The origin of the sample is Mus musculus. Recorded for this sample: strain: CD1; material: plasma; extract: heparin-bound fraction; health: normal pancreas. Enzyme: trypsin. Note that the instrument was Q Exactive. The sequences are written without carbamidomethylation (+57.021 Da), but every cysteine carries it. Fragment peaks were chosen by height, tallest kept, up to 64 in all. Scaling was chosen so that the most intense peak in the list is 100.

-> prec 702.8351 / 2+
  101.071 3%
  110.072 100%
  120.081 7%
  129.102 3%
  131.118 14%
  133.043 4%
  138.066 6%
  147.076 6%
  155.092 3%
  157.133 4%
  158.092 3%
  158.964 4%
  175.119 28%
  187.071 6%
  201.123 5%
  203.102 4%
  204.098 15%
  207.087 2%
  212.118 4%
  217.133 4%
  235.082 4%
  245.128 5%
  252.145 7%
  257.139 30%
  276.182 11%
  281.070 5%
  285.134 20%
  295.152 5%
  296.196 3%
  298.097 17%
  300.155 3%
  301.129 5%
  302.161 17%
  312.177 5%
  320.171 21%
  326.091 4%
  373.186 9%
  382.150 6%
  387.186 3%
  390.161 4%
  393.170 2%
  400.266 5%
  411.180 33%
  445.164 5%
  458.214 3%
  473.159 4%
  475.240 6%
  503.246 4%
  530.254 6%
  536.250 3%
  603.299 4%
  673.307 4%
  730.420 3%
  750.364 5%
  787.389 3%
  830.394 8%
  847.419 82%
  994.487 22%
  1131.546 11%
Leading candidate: LCHFPFQYHR
Estimated confidence: confident
PTMs: only the fixed ones
Calculated monoisotopic mass: 1403.6557 Da
Precursor mass error: -0.0 ppm
Backbone bonds with an ion: 8 of 9
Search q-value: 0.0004
From protein: Coagulation factor XII (F12, Q80YC5)
Position in protein: 46-55
Interpreted peaks: imm(H) = 110.072, y6 = 847.419, b3 = 411.180, int(HF-CO) = 257.139, y1 = 175.119, y7 = 994.487, int(HF) = 285.134, int(CH) = 298.097, y8 = 1131.546, int(PFQ) = 373.186, y6-NH3 = 830.394, imm(F) = 120.081, y3 = 475.240, y2-NH3 = 295.152, int(CHF) = 445.164, y2 = 312.177, int(YH) = 301.129, y5 = 750.364, int(FP) = 245.128, y4 = 603.299, int(PFQYH) = 673.307, int(FP-CO) = 217.133, imm(C(cam)) = 133.043, imm(Q) = 101.071, y1-NH3 = 158.092, y3-NH3 = 458.214, int(PFQY) = 536.250, b3-H2O = 393.170